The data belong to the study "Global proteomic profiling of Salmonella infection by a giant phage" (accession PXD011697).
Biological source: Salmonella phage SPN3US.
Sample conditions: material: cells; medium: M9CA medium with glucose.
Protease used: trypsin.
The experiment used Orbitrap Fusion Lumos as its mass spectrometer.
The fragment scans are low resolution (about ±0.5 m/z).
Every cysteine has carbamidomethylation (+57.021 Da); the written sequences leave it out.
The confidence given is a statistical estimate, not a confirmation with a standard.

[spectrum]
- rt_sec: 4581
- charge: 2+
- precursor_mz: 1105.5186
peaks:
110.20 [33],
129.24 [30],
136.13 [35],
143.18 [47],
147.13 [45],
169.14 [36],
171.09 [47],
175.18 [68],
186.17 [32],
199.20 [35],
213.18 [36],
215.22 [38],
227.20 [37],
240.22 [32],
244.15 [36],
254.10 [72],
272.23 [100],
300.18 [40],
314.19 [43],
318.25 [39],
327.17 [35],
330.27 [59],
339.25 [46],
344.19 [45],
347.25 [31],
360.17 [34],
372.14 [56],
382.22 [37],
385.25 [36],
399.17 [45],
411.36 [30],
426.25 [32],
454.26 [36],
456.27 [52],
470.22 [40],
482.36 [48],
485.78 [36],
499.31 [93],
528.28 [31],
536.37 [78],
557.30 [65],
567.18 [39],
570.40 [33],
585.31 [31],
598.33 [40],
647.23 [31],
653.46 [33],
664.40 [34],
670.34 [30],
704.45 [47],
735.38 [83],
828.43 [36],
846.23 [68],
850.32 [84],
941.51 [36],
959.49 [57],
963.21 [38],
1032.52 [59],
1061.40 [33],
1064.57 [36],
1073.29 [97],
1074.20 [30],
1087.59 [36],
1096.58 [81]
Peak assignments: y1 = 147.13, y3 = 318.25, y4 = 536.37, y5 = 664.40, y6 = 735.38, y7 = 850.32, y9 = 1064.57, y12++ = 704.45, b2 = 171.09, b3 = 272.23, b4 = 385.25, y2-H2O = 186.17, y3-H2O = 300.18, a2 = 143.18, a3 = 244.15, prec-H2O++ = 1096.58
Interpretation: GLTLDSESPVM(ox)TLDAQW(diox)NGK (fairly high)
Molecular formula: C93H148N24O36S | Theoretical neutral mass: 2209.0209 Da | Precursor mass error: +0.8 ppm | Backbone bonds with an ion: 11 of 19 | Protein match: Virion structural protein (SPN3US_0149, G5DEP2) | Taxon: Salmonella phage | Order taken from the database: G1-L2, D5-S8, P9-M11, T12-L13, N18-G19